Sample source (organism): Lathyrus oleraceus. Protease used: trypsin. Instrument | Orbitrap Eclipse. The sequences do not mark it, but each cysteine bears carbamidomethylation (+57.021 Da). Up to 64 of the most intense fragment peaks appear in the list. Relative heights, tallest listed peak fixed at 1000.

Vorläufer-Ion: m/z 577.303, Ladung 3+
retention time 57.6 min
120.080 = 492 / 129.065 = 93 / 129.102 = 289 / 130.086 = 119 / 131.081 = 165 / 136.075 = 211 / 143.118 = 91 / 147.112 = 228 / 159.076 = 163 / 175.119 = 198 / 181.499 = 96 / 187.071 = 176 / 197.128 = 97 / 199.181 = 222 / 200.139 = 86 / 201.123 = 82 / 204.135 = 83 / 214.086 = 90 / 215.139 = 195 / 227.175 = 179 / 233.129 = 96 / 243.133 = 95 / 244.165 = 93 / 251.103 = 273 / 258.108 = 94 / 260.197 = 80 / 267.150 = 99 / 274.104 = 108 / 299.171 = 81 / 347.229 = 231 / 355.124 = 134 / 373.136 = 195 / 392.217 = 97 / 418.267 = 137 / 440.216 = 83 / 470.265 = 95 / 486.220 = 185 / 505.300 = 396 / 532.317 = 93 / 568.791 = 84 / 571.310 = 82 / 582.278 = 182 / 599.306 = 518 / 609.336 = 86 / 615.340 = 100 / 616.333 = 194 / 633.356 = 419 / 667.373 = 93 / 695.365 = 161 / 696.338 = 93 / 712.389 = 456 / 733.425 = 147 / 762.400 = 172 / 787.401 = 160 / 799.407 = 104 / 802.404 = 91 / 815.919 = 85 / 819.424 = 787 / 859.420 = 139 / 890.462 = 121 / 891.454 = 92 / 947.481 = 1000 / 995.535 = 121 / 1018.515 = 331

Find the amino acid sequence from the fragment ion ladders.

The uncharged mass of the precursor at m/z 577.303 (3+) is 1728.887 Da.

y fragments, read from the C-terminus, starting with one water and one proton (19.018):
y1 147.112: +128.094 = K
y2 260.197: +113.085 = L/I
y3 347.229: +87.032 = S
y4 418.267: +71.038 = A
y5 505.300: +87.033 = S
y6 633.356: +128.056 = Q
y7 762.400: +129.044 = E
y8 819.424: +57.024 = G
y9 890.462: +71.038 = A
y10 947.481: +57.019 = G
y11 1018.515: +71.034 = A
From the last y ion to the whole peptide (MH+): 711.38 = a gap, left open

The b ladder begins at 1.007 (a proton) and is read from the N-terminus:
b2 227.175: +226.168 = a mass that would fit L/I + L/I
b 599.306: +372.131 = a gap, left open
b 712.389: +113.083 = L/I

Result: {226.168}{372.131}LAGAGEQSASLK, incomplete where a mass is shown. L = Leu or Ile.

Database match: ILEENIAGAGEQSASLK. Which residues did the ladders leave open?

IL accounts for the 226.168 gap (calc. 226.168).
EEN accounts for the 372.131 gap (calc. 372.128).
Peptide mass: 1728.889 Da (calculated).

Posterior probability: 99%
Peak assignments:
947.481,y10
819.424,y8
599.306,b5
712.389,b6
633.356,y6
505.300,y5
1018.515,y11
129.102,y1-18
347.229,y3
147.112,y1
199.181,a2
215.139,int. LE-28
373.136,int. EEN
616.333,y6-17
486.220,int. LEEN
582.278,b5-17
227.175,b2
187.071,int. GE
762.400,y7
131.081,int. SA-28
159.076,int. SA
695.365,b6-17
418.267,y4
355.124,int. EEN-18
890.462,y9
130.086,y1-17
615.340,y6-18
243.133,int. LE
258.108,int. EQ
129.065,int. AG
802.404,y8-17
571.310,a5
201.123,y4-17(2+)
299.171,int. NIA
260.197,y2